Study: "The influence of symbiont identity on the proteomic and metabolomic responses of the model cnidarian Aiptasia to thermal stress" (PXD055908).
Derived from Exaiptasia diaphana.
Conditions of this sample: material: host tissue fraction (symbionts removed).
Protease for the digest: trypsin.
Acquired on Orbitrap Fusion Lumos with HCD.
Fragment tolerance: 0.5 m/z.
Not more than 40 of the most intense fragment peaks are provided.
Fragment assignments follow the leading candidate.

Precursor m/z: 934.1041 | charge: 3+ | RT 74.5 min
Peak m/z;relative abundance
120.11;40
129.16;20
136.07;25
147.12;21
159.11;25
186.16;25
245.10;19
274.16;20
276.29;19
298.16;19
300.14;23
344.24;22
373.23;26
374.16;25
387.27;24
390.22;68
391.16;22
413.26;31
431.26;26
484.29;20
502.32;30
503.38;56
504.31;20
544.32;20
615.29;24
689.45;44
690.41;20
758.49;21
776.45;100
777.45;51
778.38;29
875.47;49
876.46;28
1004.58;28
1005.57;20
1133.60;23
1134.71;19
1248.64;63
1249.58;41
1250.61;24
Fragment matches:
120.11: Imm-F
129.16: y1-18
136.07: Imm-Y
147.12: y1
159.11: Imm-W
276.29: y2
344.24: b3
373.23: y3-17
390.22: y3
391.16: y3 isotope
413.26: b4-18
431.26: b4
503.38: y4
504.31: y4 isotope
544.32: b5
615.29: b6
689.45: y5
690.41: y5 isotope
776.45: y6
777.45: y6 isotope
875.47: y7
876.46: y7 isotope
1004.58: y8
1005.57: y8 isotope
1133.60: y9
1134.71: y9 isotope
1248.64: y10
1249.58: y10 isotope
Assignment: LDDSLAYQQFSANVDEEVSWINEK
Match confidence: 0.99
Molecular formula: C123H182N30O45
Calculated monoisotopic mass: 2799.2875 Da
Precursor mass error: +1.0 ppm
Intensity explained: 77%
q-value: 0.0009
Measured neutral mass: 2799.290 Da